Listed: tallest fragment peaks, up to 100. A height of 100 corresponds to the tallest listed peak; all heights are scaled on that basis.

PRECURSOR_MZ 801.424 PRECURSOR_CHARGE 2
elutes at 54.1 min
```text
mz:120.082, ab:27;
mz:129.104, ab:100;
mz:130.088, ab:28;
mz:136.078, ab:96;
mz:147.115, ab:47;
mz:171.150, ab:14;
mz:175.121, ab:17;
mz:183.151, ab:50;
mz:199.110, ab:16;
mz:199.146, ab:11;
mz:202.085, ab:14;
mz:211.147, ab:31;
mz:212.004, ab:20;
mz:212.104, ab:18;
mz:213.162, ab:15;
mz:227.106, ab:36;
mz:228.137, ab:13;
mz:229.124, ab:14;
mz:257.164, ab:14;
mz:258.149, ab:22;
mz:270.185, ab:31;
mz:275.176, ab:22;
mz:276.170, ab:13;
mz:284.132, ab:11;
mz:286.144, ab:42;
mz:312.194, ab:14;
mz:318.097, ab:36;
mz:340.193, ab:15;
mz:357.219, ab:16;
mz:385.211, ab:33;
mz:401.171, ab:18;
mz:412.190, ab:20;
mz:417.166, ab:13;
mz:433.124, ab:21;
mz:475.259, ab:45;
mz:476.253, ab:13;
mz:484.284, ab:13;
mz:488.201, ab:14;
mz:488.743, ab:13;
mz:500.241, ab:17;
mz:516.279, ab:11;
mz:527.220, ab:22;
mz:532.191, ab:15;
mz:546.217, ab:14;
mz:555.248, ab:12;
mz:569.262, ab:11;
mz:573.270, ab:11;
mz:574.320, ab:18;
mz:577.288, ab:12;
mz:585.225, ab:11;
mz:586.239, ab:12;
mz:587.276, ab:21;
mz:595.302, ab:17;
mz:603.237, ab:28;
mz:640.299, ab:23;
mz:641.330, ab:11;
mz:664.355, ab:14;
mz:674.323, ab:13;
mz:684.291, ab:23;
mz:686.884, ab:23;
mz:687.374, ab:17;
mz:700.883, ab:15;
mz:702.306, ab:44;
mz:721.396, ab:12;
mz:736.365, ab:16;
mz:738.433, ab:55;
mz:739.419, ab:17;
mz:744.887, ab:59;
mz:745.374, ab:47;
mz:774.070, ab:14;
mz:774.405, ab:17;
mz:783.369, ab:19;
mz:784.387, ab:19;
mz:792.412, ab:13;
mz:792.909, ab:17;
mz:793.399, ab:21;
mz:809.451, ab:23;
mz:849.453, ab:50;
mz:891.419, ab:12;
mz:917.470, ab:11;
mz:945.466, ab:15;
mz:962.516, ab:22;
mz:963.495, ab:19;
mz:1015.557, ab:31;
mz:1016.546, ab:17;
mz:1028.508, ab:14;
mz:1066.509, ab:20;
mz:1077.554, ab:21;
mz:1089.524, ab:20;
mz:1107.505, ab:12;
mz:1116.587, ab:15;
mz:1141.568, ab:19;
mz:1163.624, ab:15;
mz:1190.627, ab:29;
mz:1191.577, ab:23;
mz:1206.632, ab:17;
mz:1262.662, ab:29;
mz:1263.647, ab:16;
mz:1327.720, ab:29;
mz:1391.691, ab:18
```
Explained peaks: 120.082 = Imm-F; 129.104 = y1-H2O; 130.088 = y1-NH3; 147.115 = y1; 183.151 = a2; 211.147 = b2; 257.164 = y2-H2O; 258.149 = y2-NH3; 275.176 = y2; 286.144 = internal-DIG; 312.194 = a3; 340.193 = b3; 475.259 = y4; 574.320 = y5; 640.299 = b6; 721.396 = y6; 736.365 = b7-NH3; 744.887 = y14 2+; 774.405 = y7-H2O; 792.412 = y7; 792.909 = precursor-NH3 2+; 849.453 = y8; 962.516 = y9; 1028.508 = b10; 1077.554 = y10; 1262.662 = y12; 1391.691 = y13
Proposed peptide: LPEGQDIGAFVAEQK - near certain
Chemical formula: C71H112N18O24; Theoretical neutral mass: 1600.8097 Da; Explained intensity: 35%; Backbone bonds with an ion: 12 of 14; Source protein: Eukaryotic translation initiation factor 4 gamma 1 (EIF4G1, Q04637); Residues: 1407-1421; Taxon: Homo sapiens; Measured neutral mass: 1600.833 Da; Stretches of unproven order: G4-Q5, A12-E13

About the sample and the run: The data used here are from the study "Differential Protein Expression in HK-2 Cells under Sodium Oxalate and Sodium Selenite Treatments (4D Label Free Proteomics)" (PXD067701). Sample species: Homo sapiens. Sample conditions: strain: HK-2; material: cells; treatment: sodium oxalate. The peptides result from digestion with trypsin. The fragmentation method was HCD, and the measurements were made on Q Exactive.